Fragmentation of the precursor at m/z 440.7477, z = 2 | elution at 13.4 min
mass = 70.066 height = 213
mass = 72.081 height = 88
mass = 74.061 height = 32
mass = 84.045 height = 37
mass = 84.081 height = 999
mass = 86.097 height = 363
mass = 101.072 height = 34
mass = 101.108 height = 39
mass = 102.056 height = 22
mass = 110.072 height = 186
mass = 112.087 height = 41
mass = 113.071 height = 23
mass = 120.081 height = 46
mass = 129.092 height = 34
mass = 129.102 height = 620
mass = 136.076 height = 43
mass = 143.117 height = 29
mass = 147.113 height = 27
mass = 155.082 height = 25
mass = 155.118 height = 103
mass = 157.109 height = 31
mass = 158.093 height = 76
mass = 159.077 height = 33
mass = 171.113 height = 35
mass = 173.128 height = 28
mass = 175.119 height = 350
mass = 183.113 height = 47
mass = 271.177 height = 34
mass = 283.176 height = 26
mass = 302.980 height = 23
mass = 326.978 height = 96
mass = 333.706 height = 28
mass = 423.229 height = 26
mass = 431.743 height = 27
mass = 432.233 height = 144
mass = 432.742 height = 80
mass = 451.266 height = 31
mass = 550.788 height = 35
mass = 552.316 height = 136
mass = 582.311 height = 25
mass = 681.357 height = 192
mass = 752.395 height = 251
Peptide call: KAETYLR
Match confidence: near certain
Alternatives: -
Modifications: none; Elemental formula: C39H65N11O12; Theoretical neutral mass: 879.4814 Da; Precursor error: -0.6 ppm; Backbone bonds with an ion: 5 of 6; Protein's organism: Frankia alni
Peaks accounted for: {"175.119": "y1", "451.266": "y3", "552.316": "y4", "681.357": "y5", "752.395": "y6", "157.109": "y1-H2O", "158.093": "y1-NH3", "271.177": "y2-NH3", "183.113": "b2-NH3", "101.108": "a1", "431.743": "parent-H2O²⁺", "432.233": "parent-NH3²⁺", "74.061": "Imm-T", "84.045": "Imm-E-H2O", "84.081": "Imm-K-NH3", "86.097": "Imm-L/I", "102.056": "Imm-E", "112.087": "Imm-R-NH3", "136.076": "Imm-Y"}

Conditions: The biological material was derived from Frankia alni ACN14a. Recorded for this sample: strain: ACN14a. The sample was digested using trypsin. Mass spectrometer used: Q Exactive.